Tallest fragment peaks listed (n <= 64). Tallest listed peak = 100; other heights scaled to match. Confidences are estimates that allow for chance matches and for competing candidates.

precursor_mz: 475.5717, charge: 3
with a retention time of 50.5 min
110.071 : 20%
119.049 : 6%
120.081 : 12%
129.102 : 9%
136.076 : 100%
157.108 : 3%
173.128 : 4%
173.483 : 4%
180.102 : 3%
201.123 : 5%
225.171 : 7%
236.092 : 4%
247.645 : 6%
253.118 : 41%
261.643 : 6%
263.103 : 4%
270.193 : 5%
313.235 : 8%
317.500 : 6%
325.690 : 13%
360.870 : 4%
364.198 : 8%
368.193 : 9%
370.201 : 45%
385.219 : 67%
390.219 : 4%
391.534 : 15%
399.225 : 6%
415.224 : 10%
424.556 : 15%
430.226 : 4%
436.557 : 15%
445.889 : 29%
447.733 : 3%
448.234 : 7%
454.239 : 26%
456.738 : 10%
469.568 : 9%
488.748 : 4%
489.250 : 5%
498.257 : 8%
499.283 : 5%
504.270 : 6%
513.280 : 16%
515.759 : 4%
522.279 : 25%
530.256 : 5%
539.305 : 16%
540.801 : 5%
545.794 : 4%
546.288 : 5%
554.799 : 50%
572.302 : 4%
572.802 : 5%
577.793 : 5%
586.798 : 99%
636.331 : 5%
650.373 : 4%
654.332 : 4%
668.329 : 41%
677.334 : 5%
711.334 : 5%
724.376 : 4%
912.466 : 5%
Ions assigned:
253.118  y2
270.193  b2
385.219  b3
522.279  b4
261.643  b4 2+
650.373  b5
325.690  b5 2+
399.225  b6 2+
912.466  b7
456.738  b7 2+
513.280  b8 2+
586.798  b9 2+
668.329  b10 2+
711.334  y6-CH4SO
368.193  b3-NH3
504.270  b4-H2O
390.219  b6-H2O 2+
447.733  b7-H2O 2+
577.793  b9-H2O 2+
454.239  precursor-CH4SO 3+
469.568  precursor-H2O 3+
263.103  int. FD
110.071  H immonium
120.081  F immonium
136.076  Y immonium
Best candidate: RLDHKFDLM[+15.9949]YA [confident]
Modified residues: oxidation on M9; Chemical formula: C64H97N17O18S; Matched intensity: 60%; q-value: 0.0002; Observed mass: 1423.693 Da

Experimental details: The sample was prepared from Homo sapiens. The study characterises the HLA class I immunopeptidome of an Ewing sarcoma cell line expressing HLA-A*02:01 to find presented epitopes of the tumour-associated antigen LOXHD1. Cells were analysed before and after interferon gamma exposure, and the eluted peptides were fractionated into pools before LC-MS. Conditions of this sample: run type: fraction series; strain: SK-N-MC expressing HLA-A*02:01; material: cells; health: Ewing sarcoma; treatment: interferon gamma; dose: 100 IU/mL; time: 24 h; extract: HLA class I peptides (bb7.2 immunoprecipitation); fraction: 3. No enzymatic digestion preceded the measurement of these peptides. Fragmentation: HCD; instrument: Orbitrap Fusion.